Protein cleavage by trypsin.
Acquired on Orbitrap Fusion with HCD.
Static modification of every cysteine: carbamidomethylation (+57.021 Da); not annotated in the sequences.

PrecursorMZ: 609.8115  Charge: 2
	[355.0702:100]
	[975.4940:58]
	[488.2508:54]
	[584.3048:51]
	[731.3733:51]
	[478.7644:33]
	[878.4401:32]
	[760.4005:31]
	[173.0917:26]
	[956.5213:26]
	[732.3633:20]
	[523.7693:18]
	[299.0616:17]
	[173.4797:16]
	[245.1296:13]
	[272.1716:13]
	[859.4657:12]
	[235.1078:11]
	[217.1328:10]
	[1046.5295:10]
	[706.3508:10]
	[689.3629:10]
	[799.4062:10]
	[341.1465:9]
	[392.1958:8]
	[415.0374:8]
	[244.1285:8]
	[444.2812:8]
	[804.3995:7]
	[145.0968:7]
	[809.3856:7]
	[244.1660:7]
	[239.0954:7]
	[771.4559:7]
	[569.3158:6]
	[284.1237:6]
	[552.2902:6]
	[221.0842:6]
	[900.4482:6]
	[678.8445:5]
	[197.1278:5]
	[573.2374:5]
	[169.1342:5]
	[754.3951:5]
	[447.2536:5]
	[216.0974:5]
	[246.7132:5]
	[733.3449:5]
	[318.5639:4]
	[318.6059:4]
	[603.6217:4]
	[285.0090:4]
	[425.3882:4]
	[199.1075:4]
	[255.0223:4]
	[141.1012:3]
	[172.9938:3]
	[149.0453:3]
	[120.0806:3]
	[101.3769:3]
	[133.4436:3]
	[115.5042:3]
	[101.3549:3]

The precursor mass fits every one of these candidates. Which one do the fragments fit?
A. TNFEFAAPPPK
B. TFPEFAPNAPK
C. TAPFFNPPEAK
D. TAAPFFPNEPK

Answer: D
Ion matches (b and y): 2 for A, 1 for B, 3 for C and 10 for D.

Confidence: 99%
Fragment annotation: 120.0806 imm. F | 145.0968 a2 | 173.0917 b2 | 217.1328 int(PF-CO) | 244.1285 b3 | 244.1660 y2 | 245.1296 int(PF) | 341.1465 int(PNE) | 392.1958 int(PFF) | 488.2508 b5 | 523.7693 y9 2+ | 584.3048 y5 | 731.3733 y6 | 878.4401 y7 | 975.4940 y8 | 1046.5295 y9